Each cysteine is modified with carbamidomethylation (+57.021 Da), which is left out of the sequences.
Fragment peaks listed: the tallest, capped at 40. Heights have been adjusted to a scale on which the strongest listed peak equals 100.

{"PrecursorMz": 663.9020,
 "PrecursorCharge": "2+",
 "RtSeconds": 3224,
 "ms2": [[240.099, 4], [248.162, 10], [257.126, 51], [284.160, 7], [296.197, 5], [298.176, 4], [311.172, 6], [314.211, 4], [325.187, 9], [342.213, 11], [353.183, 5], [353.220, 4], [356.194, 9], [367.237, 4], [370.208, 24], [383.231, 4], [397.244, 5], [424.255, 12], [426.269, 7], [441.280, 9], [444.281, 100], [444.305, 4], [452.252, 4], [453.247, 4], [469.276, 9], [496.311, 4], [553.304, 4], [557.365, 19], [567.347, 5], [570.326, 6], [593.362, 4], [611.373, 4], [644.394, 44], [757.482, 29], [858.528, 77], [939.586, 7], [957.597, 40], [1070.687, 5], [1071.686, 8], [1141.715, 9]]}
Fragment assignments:
* 248.162 = y2 +TK
* 444.281 = y4 +PV
* 557.365 = y5 +L
* 644.394 = y6 +S
* 757.482 = y7 +L
* 858.528 = y8 +T
* 957.597 = y9 +V
* 1070.687 = y10 +L
* 1141.715 = y11 +A
* 257.126 = b3 +GQA
* 370.208 = b4 +L
* 469.276 = b5 +V
* 570.326 = b6 +T
* 426.269 = y4-H2O
* 939.586 = y9-H2O
* 240.099 = b3-NH3
* 353.183 = b4-NH3
* 452.252 = b5-NH3
* 342.213 = a4
* 441.280 = a5
* 298.176 = internal-SLP
* 397.244 = internal-SLPV
Rank 1: GQALVTLSLPVTK
Chance of being right: 99%
Modified residues: none
Molecular formula: C60H107N15O18
Observed mass: 1325.789 Da
Termini: one end was not made by the enzyme
Order not fixed by the main ion series: G1-Q2, P10-V11, T12-K13

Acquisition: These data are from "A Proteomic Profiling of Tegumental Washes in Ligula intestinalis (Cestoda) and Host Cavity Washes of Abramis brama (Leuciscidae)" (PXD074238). Sample details: extract: PBS wash with protease inhibitors. The enzyme used for digestion was trypsin. Analysis was carried out on timsTOF Pro.